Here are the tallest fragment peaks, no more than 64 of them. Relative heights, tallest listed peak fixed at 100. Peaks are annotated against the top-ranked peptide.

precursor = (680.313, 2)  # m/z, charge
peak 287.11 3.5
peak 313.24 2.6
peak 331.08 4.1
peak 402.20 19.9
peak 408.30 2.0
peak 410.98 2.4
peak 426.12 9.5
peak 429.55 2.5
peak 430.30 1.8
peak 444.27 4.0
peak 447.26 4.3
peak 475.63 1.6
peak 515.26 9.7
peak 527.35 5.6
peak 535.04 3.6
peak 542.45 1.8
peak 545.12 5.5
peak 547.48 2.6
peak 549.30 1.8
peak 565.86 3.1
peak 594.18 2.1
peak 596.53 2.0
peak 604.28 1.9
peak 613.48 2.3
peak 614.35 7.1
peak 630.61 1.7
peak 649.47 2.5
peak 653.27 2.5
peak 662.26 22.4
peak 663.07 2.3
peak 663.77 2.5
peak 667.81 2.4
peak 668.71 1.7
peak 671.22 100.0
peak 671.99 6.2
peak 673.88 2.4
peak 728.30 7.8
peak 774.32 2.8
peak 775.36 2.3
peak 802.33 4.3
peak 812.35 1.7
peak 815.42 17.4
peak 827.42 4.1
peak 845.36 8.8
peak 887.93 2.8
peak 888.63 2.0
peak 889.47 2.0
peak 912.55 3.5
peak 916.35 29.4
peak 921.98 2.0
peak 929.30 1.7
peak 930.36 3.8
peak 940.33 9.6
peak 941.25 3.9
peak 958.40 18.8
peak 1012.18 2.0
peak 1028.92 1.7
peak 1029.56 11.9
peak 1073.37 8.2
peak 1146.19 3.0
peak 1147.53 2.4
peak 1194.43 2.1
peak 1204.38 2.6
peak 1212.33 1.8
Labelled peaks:
  671.22 precursor-H2O++
  916.35 y8
  402.20 y3
  958.40 b10
  815.42 y7
  1029.56 y9
  515.26 y4
  940.33 b10-H2O
  426.12 b5-H2O
  845.36 b9
  1073.37 b11
  527.35 b6-H2O
  545.12 b6
  827.42 b9-H2O
  331.08 b4
  444.27 b5
  941.25 b10-H2O M+1
  287.11 y2
  565.86 y10++
  313.24 b4-H2O
  1204.38 b12
  408.30 y7++
Top hit: DGGTLTSNVIDMH 99%
Molecular formula: C55H90N16O22S
Theoretical neutral mass: 1358.6136 Da
Explained intensity: 68%
Bonds covered: 8 of 12
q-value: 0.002
Source protein: Putative endopeptidase (SAMN02745229_03745, A0A1M6EM26)
Protein positions: 450-462
Order not fixed by the main ion series: D1-G3, S7-V9

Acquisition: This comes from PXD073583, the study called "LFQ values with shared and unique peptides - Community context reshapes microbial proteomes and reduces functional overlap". Sample conditions: medium: YCFA medium. Protease used: trypsin. Peptides were fragmented with CID. Fragment tolerance: 0.5 m/z.